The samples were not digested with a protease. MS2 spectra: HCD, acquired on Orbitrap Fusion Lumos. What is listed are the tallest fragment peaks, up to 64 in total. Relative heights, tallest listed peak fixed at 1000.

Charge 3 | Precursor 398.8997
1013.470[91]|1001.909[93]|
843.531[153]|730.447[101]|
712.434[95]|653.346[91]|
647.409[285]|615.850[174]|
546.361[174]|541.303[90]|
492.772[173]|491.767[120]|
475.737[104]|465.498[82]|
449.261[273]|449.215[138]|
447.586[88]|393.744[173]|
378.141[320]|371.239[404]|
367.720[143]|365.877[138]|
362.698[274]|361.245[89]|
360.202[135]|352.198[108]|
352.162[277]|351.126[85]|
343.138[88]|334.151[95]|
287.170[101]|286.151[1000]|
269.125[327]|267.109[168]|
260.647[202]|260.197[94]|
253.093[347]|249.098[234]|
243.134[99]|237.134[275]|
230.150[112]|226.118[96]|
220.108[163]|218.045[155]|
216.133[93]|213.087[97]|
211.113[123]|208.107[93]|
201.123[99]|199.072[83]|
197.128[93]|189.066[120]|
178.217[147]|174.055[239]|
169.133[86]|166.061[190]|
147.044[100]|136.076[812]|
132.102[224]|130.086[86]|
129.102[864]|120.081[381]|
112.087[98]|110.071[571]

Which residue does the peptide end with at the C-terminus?
Leucine or isoleucine (L/I).

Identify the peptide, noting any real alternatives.
VHDPVTGKTKL
Confidence: 99%

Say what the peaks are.
132.10 y1 | 260.20 y2 | 361.25 y3 | 546.36 y5 | 647.41 y6 | 843.53 y8 | 365.88 y10^3+ | 237.13 b2 | 352.16 b3 | 449.22 b4 | 334.15 b3-18 | 110.07 imm. H